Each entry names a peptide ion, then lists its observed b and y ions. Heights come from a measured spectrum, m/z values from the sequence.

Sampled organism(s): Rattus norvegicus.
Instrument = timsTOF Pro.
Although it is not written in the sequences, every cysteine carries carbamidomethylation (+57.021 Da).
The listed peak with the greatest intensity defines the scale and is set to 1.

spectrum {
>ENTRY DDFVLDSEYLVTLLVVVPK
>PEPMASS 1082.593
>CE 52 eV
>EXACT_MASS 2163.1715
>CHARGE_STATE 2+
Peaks
378.130 1.00 [b3];
442.302 0.98 [y4];
868.587 0.85 [y8];
1080.739 0.77 [y10];
1197.531 0.80 [b10];
1243.802 0.78 [y11];
1296.599 0.49 [b11]
}

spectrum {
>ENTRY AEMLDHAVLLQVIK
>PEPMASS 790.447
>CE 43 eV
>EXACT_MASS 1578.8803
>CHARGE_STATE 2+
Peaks
487.324 0.15 [y4];
560.238 0.29 [b5];
697.297 0.60 [b6];
713.492 0.53 [y6];
768.334 0.22 [b7];
812.560 0.64 [y7];
867.403 0.50 [b8];
883.598 0.70 [y8];
980.487 1.00 [b9];
1020.656 0.33 [y9];
1093.571 0.55 [b10];
1135.683 0.57 [y10];
1221.630 0.41 [b11];
1320.698 0.11 [b12]
}

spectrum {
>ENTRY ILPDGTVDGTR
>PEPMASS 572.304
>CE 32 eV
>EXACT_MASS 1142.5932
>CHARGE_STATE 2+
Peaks
333.188 1.00 [y3];
448.215 0.49 [y4];
547.283 0.27 [y5];
597.324 0.22 [b6];
648.331 0.32 [y6];
705.353 0.87 [y7];
820.380 0.62 [y8];
917.432 0.79 [y9]
}

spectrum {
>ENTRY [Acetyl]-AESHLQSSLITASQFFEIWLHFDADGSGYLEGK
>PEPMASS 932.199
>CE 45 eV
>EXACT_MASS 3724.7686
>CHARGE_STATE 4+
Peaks
333.177 0.90 [y3];
580.273 0.84 [b5];
605.309 0.88 [b11^2];
666.346 0.48 [y6];
698.312 0.84 [y13^2];
708.331 0.73 [b6];
810.399 0.71 [y8];
882.395 0.49 [b8];
925.426 0.52 [y9];
968.957 0.58 [y17^2];
995.479 0.21 [b9];
996.463 0.28 [y10];
1042.492 1.00 [y18^2];
1108.563 0.46 [b10];
1116.026 0.40 [y19^2];
1209.611 0.36 [b11];
1259.090 0.23 [y22^2];
1280.648 0.20 [b12];
1309.614 0.14 [y23^2];
1395.618 0.40 [y13]
}

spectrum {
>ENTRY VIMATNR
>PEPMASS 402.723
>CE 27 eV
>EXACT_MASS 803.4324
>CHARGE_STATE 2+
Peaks
289.162 0.09 [y2];
344.200 0.12 [b3];
390.210 0.37 [y3];
461.247 0.49 [y4];
592.287 1.00 [y5];
705.371 0.17 [y6]
}

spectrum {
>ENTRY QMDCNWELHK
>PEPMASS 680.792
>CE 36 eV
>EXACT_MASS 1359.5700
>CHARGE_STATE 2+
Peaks
375.133 1.00 [b3];
397.256 0.53 [y3];
526.298 0.78 [y4];
535.164 0.64 [b4];
649.207 0.40 [b5];
712.378 0.50 [y5];
826.421 0.60 [y6];
964.329 0.64 [b7];
986.451 0.58 [y7];
1101.478 0.50 [y8];
1232.519 0.08 [y9]
}

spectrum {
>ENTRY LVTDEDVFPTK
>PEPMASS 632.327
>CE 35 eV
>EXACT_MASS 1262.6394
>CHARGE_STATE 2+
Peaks
248.160 0.53 [y2];
345.213 0.75 [y3];
492.282 0.47 [y4];
591.350 0.36 [y5];
673.304 0.42 [b6];
706.377 0.73 [y6];
772.372 0.79 [b7];
835.420 0.56 [y7];
919.441 0.38 [b8];
950.447 0.26 [y8];
1051.494 1.00 [y9];
1150.563 0.06 [y10]
}

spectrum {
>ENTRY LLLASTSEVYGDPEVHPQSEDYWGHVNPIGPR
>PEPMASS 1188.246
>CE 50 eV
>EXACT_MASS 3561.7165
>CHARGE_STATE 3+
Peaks
227.175 0.61 [b2];
340.259 0.61 [b3];
815.451 0.49 [b8];
994.972 1.00 [y17^2];
1077.583 0.45 [b10];
1157.554 0.30 [y20^2];
1243.578 0.11 [y22^2];
1325.109 0.39 [y23^2];
1576.721 0.39 [y28^2]
}

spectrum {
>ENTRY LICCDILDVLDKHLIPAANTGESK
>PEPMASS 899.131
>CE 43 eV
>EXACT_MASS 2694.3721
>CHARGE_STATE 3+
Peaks
387.206 0.73 [b3];
521.257 0.57 [y5];
662.264 0.71 [b5];
683.378 0.65 [y13^2];
798.400 1.00 [b13^2];
846.968 0.09 [y16^2];
874.427 0.57 [y9];
961.023 0.90 [y18^2];
987.511 0.42 [y10];
1075.079 0.26 [y20^2];
1235.109 0.26 [y22^2];
1237.654 0.37 [y12];
1330.638 0.10 [b11]
}

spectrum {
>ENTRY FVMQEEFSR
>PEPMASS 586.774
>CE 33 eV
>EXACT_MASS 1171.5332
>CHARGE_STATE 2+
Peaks
247.144 0.11 [b2];
262.151 0.03 [y2];
378.185 0.04 [b3];
409.219 0.07 [y3];
506.243 0.02 [b4];
538.262 0.17 [y4];
635.286 0.03 [b5];
667.305 0.47 [y5];
764.328 0.01 [b6];
795.363 0.51 [y6];
911.397 0.01 [b7];
926.404 1.00 [y7];
1025.472 0.10 [y8]
}

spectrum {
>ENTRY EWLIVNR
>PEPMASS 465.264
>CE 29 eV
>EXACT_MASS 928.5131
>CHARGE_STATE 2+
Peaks
289.162 0.15 [y2];
316.129 0.21 [b2];
388.230 0.13 [y3];
429.213 0.14 [b3];
501.314 0.19 [y4];
542.297 0.07 [b4];
614.398 1.00 [y5];
800.478 0.06 [y6]
}